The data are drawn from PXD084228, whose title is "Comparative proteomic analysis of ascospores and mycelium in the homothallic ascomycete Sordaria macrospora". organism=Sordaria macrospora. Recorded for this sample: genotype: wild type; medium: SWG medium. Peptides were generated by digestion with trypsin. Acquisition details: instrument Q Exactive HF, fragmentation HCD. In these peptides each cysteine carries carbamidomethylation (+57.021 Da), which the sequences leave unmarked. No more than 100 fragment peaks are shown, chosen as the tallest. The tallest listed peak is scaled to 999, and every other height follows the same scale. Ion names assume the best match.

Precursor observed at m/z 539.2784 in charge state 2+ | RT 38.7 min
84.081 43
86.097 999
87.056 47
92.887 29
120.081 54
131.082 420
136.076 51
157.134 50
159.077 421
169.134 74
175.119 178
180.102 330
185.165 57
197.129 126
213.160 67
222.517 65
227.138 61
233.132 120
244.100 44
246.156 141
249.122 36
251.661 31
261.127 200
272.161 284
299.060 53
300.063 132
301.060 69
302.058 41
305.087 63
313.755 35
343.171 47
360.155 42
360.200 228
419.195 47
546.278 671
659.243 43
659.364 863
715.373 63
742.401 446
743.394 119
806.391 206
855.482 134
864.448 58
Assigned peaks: y1 +R at 175.119; y2 +A at 246.156; y3 +N at 360.200; y4 +W at 546.278; y5 +L at 659.364; y6 +M[+15.9949] at 806.391; b2 +SA at 159.077; b3 +L at 272.161; b4 +M[+15.9949] at 419.195; y3-NH3 at 343.171; y6-CH4SO at 742.401; y7-CH4SO at 855.482; a2 at 131.082; int. LM[+15.9949]-CO at 233.132; int. LM[+15.9949] at 261.127; Imm-L/I at 86.097; Imm-N at 87.056
Candidate sequences:
#1 SALM[+15.9949]LWNAR (0.99)
Chemical formula: C47H76N14O13S | Monoisotopic mass: 1076.5437 Da | Precursor error: -1.3 ppm | Bond coverage: 7 of 8 | Protein match: FAD-binding PCMH-type domain-containing protein (SMACR_07193, A0A8S8ZNW0) | Observed mass: 1076.542 Da | Order taken from the database: S1-A2